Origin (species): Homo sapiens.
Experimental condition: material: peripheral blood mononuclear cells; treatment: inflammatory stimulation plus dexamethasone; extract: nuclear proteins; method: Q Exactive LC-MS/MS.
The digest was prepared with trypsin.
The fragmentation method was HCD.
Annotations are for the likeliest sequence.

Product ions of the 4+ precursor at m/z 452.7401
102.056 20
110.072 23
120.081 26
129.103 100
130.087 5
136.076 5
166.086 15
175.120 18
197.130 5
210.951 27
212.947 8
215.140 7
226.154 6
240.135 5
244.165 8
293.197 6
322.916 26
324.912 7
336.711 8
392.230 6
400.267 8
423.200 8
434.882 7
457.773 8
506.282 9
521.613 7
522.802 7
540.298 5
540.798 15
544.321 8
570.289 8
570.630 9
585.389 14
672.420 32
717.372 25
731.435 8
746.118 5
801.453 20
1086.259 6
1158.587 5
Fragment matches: 244.165: y2+ +PK; 400.267: y3+ +R; 585.389: y5+ +GK; 293.197: y5++; 672.420: y6+ +S; 336.711: y6++; 801.453: y7+ +E; 457.773: y8++ +L; 717.372: y12++; 570.289: y14+++ +M[Oxidation]K; 129.103: y1-H2O+; 130.087: y1-NH3+; 226.154: y2-H2O+; 392.230: y7-H2O++; 102.056: E immonium; 120.081: F immonium
Candidate: VM[Oxidation]KFQDELESGKRPK
Certainty: high
Competing matches: none in contention
Modifications: oxidation on M2
Calculated monoisotopic mass: 1806.9298 Da
Precursor mass error: +0.8 ppm
Organism: Homo sapiens
Precursor neutral mass: 1806.931 Da